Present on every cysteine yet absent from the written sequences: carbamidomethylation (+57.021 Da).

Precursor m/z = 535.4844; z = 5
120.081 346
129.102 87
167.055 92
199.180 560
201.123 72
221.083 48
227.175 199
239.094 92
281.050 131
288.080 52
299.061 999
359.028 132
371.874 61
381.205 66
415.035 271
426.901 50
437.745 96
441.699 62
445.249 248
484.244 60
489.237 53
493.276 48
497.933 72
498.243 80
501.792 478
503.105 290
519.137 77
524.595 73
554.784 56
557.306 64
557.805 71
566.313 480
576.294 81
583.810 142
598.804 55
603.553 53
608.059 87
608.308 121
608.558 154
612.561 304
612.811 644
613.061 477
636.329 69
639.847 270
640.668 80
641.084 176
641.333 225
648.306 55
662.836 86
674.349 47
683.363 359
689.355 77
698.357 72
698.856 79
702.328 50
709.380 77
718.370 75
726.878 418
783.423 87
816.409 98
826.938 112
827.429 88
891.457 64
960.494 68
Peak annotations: 445.249 -> y8++; 501.792 -> y9++ +L; 566.313 -> y10++ +E; 639.847 -> y11++ +F; 426.901 -> y11+++; 683.363 -> y12++ +S; 726.878 -> y13++ +S; 783.423 -> y14++ +L; 826.938 -> y15++ +S; 891.457 -> y16++ +E; 816.409 -> y22+++; 227.175 -> b2 +LL; 554.784 -> b10++; 698.357 -> b13++ +LSS; 129.102 -> y1-H2O; 493.276 -> y9-NH3++; 557.306 -> y10-H2O++; 557.805 -> y10-NH3++; 718.370 -> y13-NH3++; 437.745 -> b8-H2O++; 689.355 -> b13-H2O++; 199.180 -> a2; 201.123 -> SL internal; 288.080 -> GDD internal; 120.081 -> Imm-F; 698.856 -> b13++ isotope
Peptide: LLGDDLKHESLSSFELSASRRGQK
Confidence in the match: 90%
Other contenders: nothing close
Mods: none | Theoretical neutral mass: 2672.3882 Da | Error: -1.0 ppm | Share of listed intensity explained: 44% | Cleavages seen: 10 of 23 | Protein match: MORC family CW-type zinc finger protein 1 (MORC1, Q86VD1) | Protein's organism: Homo sapiens | Precursor neutral mass: 2672.386 Da | Order not fixed by the main ion series: G3-H8, S17-K24

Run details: Sample organism: Homo sapiens. The proteins had been digested by trypsin. Method used for fragmentation: HCD.